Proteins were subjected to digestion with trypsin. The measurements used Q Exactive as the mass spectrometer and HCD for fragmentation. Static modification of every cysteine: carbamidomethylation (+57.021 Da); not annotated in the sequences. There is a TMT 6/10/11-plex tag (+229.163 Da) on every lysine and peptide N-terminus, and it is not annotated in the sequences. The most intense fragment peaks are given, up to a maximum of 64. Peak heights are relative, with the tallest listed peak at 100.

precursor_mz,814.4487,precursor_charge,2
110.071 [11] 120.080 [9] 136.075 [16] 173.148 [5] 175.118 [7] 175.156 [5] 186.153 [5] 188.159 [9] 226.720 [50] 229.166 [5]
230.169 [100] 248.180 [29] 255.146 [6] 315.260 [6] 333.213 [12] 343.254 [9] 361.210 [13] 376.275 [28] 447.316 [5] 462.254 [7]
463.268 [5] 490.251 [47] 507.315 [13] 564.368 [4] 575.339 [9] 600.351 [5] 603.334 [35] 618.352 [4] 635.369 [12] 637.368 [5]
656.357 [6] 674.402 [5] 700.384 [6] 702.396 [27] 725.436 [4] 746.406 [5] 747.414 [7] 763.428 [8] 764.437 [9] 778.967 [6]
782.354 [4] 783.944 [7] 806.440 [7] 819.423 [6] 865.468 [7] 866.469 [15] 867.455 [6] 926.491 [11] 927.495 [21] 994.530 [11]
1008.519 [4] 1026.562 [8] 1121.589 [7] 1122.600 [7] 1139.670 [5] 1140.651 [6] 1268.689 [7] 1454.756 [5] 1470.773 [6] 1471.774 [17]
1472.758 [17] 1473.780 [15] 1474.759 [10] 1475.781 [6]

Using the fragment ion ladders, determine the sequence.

The precursor appears at m/z 814.4487 with charge 2+; its neutral mass is 1626.883 Da.

y ladder, starting at 19.018 for water plus a proton, read from the C-terminus:
y1 376.275: +357.257 = K(+229.16)
y2 507.315: +131.040 = M
y3 635.369: +128.054 = Q
y4 763.428: +128.059 = Q
y5 926.491: +163.063 = Y
Last y ion to MH+: 701.40 = a gap that this step does not resolve

b series, N-terminal end first, starting from the mass of a proton (1.007):
b1 361.210: +360.203 = M with the terminal +229.16
b2 490.251: +129.041 = E
b3 603.334: +113.083 = L/I
b4 702.396: +99.062 = V
b5 865.468: +163.072 = Y
b7 1121.589: +256.121 = maybe Q + Q
MH+ less water exceeds the last b ion by 488.29, corresponding to a gap that may be K(+229.16) + M (this step gives no order)

The peptide comes out as MELVYQQMK, calculated mass 1626.888 Da. Note that the steps do not separate L from I.

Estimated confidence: confident, 99%
Assigned peaks:
m/z 376.275: y1
m/z 507.315: y2
m/z 635.369: y3
m/z 763.428: y4
m/z 926.491: y5
m/z 361.210: b1
m/z 490.251: b2
m/z 603.334: b3
m/z 702.396: b4
m/z 865.468: b5
m/z 1121.589: b7
m/z 618.352: y3-NH3
m/z 746.406: y4-NH3
m/z 1008.519: y6-NH3
m/z 333.213: a1
m/z 462.254: a2
m/z 575.339: a3
m/z 674.402: a4
m/z 136.075: Imm-Y
m/z 230.169: cleaved tag
m/z 1122.600: b7 13C